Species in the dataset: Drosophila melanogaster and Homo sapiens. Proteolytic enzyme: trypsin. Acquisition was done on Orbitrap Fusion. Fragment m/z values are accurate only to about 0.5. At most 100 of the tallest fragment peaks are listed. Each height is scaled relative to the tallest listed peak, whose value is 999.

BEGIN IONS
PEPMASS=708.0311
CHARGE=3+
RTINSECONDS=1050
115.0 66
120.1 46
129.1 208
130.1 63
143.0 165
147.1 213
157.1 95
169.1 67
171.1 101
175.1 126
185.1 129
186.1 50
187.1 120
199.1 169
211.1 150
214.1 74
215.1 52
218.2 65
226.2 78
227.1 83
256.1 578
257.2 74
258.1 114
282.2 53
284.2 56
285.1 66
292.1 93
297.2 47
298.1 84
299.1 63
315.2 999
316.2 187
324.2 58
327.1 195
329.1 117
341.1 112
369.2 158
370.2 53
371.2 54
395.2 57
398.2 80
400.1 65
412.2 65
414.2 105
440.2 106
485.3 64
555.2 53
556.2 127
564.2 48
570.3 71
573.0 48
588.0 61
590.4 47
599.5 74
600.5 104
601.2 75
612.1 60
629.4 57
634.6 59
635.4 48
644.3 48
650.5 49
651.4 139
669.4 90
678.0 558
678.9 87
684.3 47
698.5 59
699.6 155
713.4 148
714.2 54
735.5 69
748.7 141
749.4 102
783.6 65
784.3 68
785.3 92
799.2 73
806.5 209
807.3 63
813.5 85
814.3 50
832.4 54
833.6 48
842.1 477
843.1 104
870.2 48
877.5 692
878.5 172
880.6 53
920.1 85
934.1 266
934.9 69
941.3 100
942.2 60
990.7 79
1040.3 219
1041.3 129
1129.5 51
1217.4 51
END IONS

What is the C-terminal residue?
The residue is lysine (K).

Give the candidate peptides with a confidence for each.
AALLAADAAPKDNDGGDAAVPAK, 99%

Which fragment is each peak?
147.1 → y_1 +K
218.2 → y_2 +A
315.2 → y_3 +P
414.2 → y_4 +V
485.3 → y_5 +A
785.3 → y_9
1129.5 → y_12 +DND
629.4 → y_13 2+ +K
678.0 → y_14 2+ +P
713.4 → y_15 2+ +A
748.7 → y_16 2+ +A
806.5 → y_17 2+ +D
842.1 → y_18 2+ +A
877.5 → y_19 2+ +A
934.1 → y_20 2+ +L
990.7 → y_21 2+ +L
143.0 → b_2 +AA
256.1 → b_3 +L
369.2 → b_4 +L
440.2 → b_5 +A
129.1 → y_1-H2O
297.2 → y_3-H2O
298.1 → y_3-NH3
115.0 → a_2
370.2 → b_4 iso1

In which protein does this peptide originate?
Ribosomal L1 domain-containing protein CG13096 (CG13096, Q9VLK2, Drosophila melanogaster), residues 573 to 595.

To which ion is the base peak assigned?
Ion: y_3. m/z: 315.2. Corresponds to the last 3 residues (PAK), charge 1+.

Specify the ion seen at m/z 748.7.
m/z 748.7 is due to y_16 2+, that is, the last 16 residues (AAPKDNDGGDAAVPAK), charge 2+.